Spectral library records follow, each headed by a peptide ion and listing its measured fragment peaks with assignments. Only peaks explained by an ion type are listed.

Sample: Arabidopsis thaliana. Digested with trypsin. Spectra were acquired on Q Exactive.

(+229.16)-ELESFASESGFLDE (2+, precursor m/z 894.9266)
120.081	100	imm. F
148.060	4	y1
199.071	4	ES-H2O internal
201.124	6	LD-CO internal
217.082	10	ES internal
229.118	5	LD internal
230.170	60	whole tag
245.077	3	y2-H2O
263.088	13	y2
292.129	3	SGF internal
331.218	11	a1
359.212	23	b1
444.303	3	a2
472.297	19	b2
573.344	10	a3
601.339	42	b3
660.376	6	a4
670.360	23	b4-H2O
688.372	62	b4
807.444	21	a5
817.432	11	b5-H2O
835.440	50	b5
878.483	4	a6
906.477	40	b6
965.521	6	a7
975.500	18	b7-H2O
993.511	15	b7
1122.553	17	b8
1191.579	4	b9-H2O
1266.609	5	b10
Certainty: 0.99